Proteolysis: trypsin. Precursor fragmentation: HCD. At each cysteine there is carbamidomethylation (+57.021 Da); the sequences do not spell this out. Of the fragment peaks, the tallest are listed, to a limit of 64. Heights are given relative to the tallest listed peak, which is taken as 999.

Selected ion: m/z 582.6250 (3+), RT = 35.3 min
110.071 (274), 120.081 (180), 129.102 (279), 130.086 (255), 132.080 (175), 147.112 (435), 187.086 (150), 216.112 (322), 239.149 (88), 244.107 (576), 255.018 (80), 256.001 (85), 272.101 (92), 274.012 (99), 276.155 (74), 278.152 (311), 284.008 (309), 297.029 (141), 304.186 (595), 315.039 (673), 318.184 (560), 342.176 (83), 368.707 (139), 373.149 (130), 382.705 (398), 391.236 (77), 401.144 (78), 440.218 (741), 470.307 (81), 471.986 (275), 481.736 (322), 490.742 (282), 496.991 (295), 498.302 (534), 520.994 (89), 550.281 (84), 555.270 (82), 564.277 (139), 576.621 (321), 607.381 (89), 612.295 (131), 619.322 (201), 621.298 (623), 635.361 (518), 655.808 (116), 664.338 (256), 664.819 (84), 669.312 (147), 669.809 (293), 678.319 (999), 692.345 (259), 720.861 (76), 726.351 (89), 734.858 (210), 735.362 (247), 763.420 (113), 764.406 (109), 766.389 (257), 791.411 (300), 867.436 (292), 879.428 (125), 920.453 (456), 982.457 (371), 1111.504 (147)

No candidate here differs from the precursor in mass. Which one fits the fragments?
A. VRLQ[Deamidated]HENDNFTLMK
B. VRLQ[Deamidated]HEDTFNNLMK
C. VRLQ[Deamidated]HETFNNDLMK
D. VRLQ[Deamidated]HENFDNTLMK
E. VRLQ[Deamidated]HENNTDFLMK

It's B: VRLQ[Deamidated]HEDTFNNLMK. The b and y ions that match come to 12 for A, 20 for B, 12 for C, 12 for D and 12 for E.

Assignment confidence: 0.99
Peaks accounted for: 147.112 [y1], 278.152 [y2], 391.236 [y3], 619.322 [y5], 766.389 [y6], 867.436 [y7], 982.457 [y8], 1111.504 [y9], 498.302 [b4], 635.361 [b5], 318.184 [b5++], 764.406 [b6], 382.705 [b6++], 879.428 [b7], 440.218 [b7++], 490.742 [b8++], 564.277 [b9++], 621.298 [b10++], 678.319 [b11++], 734.858 [b12++], 129.102 [y1-H2O], 130.086 [y1-NH3], 239.149 [b2-NH3], 120.081 [b2-NH3++], 481.736 [b8-H2O++], 555.270 [b9-H2O++], 612.295 [b10-H2O++], 669.312 [b11-H2O++], 669.809 [b11-NH3++], 726.351 [b12-NH3++], 470.307 [a4], 576.621 [prec-H2O+++], 342.176 [internal NNL], 110.071 [imm. H], 735.362 [b12++ isotope]